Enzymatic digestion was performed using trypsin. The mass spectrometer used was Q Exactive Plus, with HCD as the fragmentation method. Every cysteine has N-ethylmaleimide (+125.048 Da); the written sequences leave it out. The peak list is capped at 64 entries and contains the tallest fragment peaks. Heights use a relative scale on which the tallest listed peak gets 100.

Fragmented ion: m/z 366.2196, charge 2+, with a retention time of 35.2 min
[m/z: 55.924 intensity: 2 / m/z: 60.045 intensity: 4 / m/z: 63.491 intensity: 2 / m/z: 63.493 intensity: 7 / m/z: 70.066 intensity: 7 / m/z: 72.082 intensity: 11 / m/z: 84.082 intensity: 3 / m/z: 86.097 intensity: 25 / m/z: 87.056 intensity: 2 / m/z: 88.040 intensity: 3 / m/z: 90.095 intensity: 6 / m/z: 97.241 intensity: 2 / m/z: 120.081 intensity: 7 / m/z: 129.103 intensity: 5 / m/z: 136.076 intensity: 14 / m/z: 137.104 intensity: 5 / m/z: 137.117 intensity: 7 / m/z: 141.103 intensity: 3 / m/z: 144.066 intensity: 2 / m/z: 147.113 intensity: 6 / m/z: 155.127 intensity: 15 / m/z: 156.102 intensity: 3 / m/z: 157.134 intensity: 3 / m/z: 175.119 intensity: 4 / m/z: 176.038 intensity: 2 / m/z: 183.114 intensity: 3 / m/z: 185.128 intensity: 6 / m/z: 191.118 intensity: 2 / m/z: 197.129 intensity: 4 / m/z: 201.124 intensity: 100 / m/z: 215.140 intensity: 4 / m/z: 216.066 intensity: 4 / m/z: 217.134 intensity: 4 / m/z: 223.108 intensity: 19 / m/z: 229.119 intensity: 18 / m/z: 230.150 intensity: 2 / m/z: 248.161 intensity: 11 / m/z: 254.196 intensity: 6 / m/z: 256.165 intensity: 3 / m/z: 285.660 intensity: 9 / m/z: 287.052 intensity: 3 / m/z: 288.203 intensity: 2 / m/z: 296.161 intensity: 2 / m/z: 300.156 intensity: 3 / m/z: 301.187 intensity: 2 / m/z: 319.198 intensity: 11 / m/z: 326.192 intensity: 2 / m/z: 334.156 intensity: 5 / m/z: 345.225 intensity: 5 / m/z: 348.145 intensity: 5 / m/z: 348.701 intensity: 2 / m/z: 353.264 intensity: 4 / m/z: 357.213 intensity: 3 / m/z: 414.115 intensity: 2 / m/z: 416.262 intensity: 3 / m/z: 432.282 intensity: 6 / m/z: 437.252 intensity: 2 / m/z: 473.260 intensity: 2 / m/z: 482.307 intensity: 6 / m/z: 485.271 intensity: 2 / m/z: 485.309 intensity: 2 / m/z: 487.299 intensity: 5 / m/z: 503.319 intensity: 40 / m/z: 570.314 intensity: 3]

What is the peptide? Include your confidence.
* DIAIATK, probability 90%

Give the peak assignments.
147.113 [y1], 248.161 [y2], 319.198 [y3], 432.282 [y4], 503.319 [y5], 229.119 [b2], 300.156 [b3], 129.103 [y1-18], 230.150 [y2-18], 301.187 [y3-18], 485.309 [y5-18], 88.040 [a1], 201.124 [a2], 357.213 [precursor-18(2+)], 157.134 [internal IA-28], 185.128 [internal IA], 256.165 [internal AIA], 84.082 [imm(K-17)], 86.097 [imm(L/I)]